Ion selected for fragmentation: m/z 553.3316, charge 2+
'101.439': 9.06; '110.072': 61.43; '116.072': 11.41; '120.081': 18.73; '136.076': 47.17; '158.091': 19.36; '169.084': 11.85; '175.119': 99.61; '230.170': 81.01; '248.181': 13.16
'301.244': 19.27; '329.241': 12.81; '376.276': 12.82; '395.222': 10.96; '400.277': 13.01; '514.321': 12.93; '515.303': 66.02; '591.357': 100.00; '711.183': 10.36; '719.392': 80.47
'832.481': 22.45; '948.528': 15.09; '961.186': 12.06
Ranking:
#1 [TMT6plex]-VADFGLVR (99%)
Mods: a TMT 6/10/11-plex tag on the N-terminus; Chemical formula: C48[13C]4H85N12[15N]O13; Monoisotopic mass: 1104.6494 Da; Precursor mass error: -0.7 ppm; Protein match: Non-receptor tyrosine-protein kinase TNK1 (TNK1, Q13470); Residues: 261-268; Protein's organism: Homo sapiens
Ion assignments:
'101.439': 9.06 "none"; '110.072': 61.43 "none"; '116.072': 11.41 "none"; '120.081': 18.73 "imm(F)"; '136.076': 47.17 "none"; '158.091': 19.36 "y1-NH3+"; '169.084': 11.85 "none"; '175.119': 99.61 "y1+"; '230.170': 81.01 "cleaved tag"; '248.181': 13.16 "none"
'301.244': 19.27 "a1+"; '329.241': 12.81 "b1+"; '376.276': 12.82 "none"; '395.222': 10.96 "none"; '400.277': 13.01 "b2+"; '514.321': 12.93 "none"; '515.303': 66.02 "b3+"; '591.357': 100.00 "y5+"; '711.183': 10.36 "none"; '719.392': 80.47 "b5+"
'832.481': 22.45 "b6+"; '948.528': 15.09 "none"; '961.186': 12.06 "none"

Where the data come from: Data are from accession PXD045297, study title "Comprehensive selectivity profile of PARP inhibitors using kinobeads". Taxonomy: Homo sapiens. The sample: material: lysate mix of HEK293, K-562, HepG2 cells and placenta; method: kinobeads pull-down, TMT labelled. Peptides were generated by digestion with trypsin.